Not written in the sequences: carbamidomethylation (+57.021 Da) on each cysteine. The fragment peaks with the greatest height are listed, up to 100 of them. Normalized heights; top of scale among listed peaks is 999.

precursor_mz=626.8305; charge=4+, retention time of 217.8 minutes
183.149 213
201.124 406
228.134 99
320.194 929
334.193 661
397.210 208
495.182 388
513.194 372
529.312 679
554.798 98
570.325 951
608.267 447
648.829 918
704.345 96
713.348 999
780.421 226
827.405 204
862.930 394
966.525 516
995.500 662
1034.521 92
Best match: LNKDVPIADIEGMISQHNPWVK
Probability correct: 0.50
Other possibilities: LNKDVPLADIEGMISQHNPWVK 0.50
Matched peaks (top candidate): int. IS = 201.124, b2 = 228.134, b6^2 = 334.193, int. PIAD = 397.210, y4 = 529.312, y9^2 = 554.798, b5 = 570.325, y11^2 = 648.829, y12-H2O^2 = 704.345, y12^2 = 713.348, y6 = 780.421, y14^2 = 827.405, y15^2 = 862.930, b9 = 966.525, y8 = 995.500

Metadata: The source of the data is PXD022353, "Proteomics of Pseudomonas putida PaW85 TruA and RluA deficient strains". The sample analysed here came from Pseudomonas putida KT2440. Sample details: strain: PaW85 (KT2440 isogenic); material: whole cells; genotype: wild type; medium: M9 glucose + casamino acids; time: mid-log phase. Proteins were cut into peptides with trypsin. Measurements were performed with LTQ Orbitrap XL as the instrument.